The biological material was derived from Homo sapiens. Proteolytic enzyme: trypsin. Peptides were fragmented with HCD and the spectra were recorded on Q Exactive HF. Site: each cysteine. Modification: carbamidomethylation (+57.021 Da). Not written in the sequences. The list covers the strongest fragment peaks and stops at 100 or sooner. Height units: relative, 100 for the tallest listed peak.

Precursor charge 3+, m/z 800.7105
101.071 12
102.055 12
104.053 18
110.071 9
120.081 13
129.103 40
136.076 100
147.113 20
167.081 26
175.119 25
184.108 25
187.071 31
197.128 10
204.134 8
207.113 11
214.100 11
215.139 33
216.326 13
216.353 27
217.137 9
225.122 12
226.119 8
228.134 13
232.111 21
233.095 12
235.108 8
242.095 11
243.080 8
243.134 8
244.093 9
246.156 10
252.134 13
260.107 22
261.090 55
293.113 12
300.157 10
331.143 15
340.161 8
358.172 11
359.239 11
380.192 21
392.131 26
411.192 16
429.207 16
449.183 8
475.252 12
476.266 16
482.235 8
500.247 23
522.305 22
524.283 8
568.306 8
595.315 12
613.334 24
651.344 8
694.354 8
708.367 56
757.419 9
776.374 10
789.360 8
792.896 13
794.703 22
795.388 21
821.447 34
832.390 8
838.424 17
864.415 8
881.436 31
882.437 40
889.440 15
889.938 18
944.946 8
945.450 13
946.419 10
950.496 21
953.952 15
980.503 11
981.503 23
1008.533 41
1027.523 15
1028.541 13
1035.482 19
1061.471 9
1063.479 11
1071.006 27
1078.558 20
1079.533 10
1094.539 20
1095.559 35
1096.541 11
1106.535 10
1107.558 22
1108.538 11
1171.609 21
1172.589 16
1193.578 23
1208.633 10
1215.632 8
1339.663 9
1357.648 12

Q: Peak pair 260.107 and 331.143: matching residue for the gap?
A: The spacing comes out at 71.036. That corresponds to alanine (A), residue mass 71.037.

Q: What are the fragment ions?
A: 101.071 = a1; 102.055 = imm. E; 104.053 = imm. M; 136.076 = imm. Y; 175.119 = y1; 232.111 = a2; 242.095 = b2-H2O; 243.080 = b2-NH3; 246.156 = y2; 260.107 = b2; 300.157 = int(ELG); 331.143 = b3; 358.172 = int(NDK); 359.239 = y3; 522.305 = y4; 651.344 = y5; 708.367 = y6; 794.703 = prec-H2O³⁺; 821.447 = y7; 889.440 = y15²⁺; 889.938 = y15²⁺ iso1; 944.946 = y16-H2O²⁺; 945.450 = y16-NH3²⁺; 946.419 = b8-H2O; 950.496 = y8; 953.952 = y16²⁺; 1035.482 = y17²⁺; 1071.006 = y18²⁺; 1078.558 = y9; 1193.578 = y10

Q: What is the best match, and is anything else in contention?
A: QMAYENLNDKDQELGEYLAR
Posterior probability: 0.99

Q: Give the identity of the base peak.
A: m/z 136.076 = imm. Y; the immonium ion of tyrosine.

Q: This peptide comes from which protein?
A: Secretogranin-2 (SCG2, P13521), residues 491 to 510.

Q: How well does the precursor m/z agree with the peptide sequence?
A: Computed m/z 800.7094, giving +1.4 ppm error.